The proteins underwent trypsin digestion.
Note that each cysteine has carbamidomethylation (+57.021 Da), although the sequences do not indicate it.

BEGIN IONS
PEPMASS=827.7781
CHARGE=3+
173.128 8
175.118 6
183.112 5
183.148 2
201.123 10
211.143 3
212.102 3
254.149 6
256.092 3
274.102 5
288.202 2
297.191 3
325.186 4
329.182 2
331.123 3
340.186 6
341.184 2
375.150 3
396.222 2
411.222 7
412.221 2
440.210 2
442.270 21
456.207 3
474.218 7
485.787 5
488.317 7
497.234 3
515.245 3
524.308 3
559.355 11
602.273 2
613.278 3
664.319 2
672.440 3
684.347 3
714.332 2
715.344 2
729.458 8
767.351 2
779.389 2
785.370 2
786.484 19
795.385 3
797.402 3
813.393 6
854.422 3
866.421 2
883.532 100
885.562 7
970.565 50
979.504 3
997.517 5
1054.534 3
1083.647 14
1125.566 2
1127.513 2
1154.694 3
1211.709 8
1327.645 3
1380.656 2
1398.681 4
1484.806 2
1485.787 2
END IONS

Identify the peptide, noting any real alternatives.
VTASDPLEALGSEGALSPGGLASLLR
ID confidence: very high

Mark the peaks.
175.118 y1 | 288.202 y2 | 488.317 y4 | 559.355 y5 | 672.440 y6 | 729.458 y7 | 786.484 y8 | 883.532 y9 | 442.270 y9(2+) | 970.565 y10 | 485.787 y10(2+) | 1083.647 y11 | 1154.694 y12 | 1211.709 y13 | 1484.806 y16 | 201.123 b2 | 474.218 b5 | 684.347 b7 | 813.393 b8 | 997.517 b10 | 1054.534 b11 | 1327.645 b14 | 1398.681 b15 | 183.112 b2-H2O | 254.149 b3-H2O | 341.184 b4-H2O | 456.207 b5-H2O | 795.385 b8-H2O | 866.421 b9-H2O | 979.504 b10-H2O | 1380.656 b15-H2O | 173.128 a2 | 183.148 internal-PL-CO | 211.143 internal-PL | 212.102 internal-PGG | 256.092 internal-ASD-H2O | 274.102 internal-ASD | 325.186 internal-PGGL | 329.182 internal-ALGS | 331.123 internal-GSEG | 340.186 internal-PLE | 375.150 internal-TASD | 396.222 internal-PGGLA | 411.222 internal-PLEA | 524.308 internal-PLEAL

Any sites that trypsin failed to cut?
Zero.

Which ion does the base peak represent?
Ion y9 is the peak at m/z 883.532: the last 9 residues (PGGLASLLR), charge 1+.

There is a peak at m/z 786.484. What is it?
Assignment for m/z 786.484: y8, i.e. the last 8 residues (GGLASLLR), charge 1+.